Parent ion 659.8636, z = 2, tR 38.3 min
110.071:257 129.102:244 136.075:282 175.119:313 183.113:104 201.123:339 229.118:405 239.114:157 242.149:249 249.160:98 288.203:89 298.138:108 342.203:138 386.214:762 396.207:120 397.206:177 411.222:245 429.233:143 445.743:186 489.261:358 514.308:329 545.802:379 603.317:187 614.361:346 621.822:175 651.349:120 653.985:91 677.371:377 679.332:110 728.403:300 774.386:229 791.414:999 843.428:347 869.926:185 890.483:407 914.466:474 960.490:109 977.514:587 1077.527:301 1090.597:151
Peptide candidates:
  LDLSVNYKPNR (0.90)
Theoretical neutral mass: 1317.7041 Da
Precursor mass error: +6.5 ppm
Cleavages seen: 9 of 10
Order not shown by the fragments: P9-N10
Ions assigned:
- y1, 175.119
- y3, 386.214
- y4, 514.308
- y5, 677.371
- y6, 791.414
- y6²⁺, 396.207
- y7, 890.483
- y7²⁺, 445.743
- y8, 977.514
- y8²⁺, 489.261
- y9, 1090.597
- y9²⁺, 545.802
- y10²⁺, 603.317
- b2, 229.118
- b3, 342.203
- b4, 429.233
- y6-NH3, 774.386
- y8-NH3, 960.490
- b4-H2O, 411.222
- a2, 201.123
- prec-NH3²⁺, 651.349
- immonium Y, 136.075

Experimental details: The sample was sourced from Maribacter sp. MAR_2009_72. Recorded for this sample: strain: MAR_2009_72 (DSM 29384); material: cells; medium: HaHa_100V with 0.3 g/L casamino acids; treatment: galactose; dose: 2 g/L; time: harvest at OD600 0.25. Protease for the digest: trypsin. Mass spectrometer: Q Exactive HF. Fragmentation method: HCD.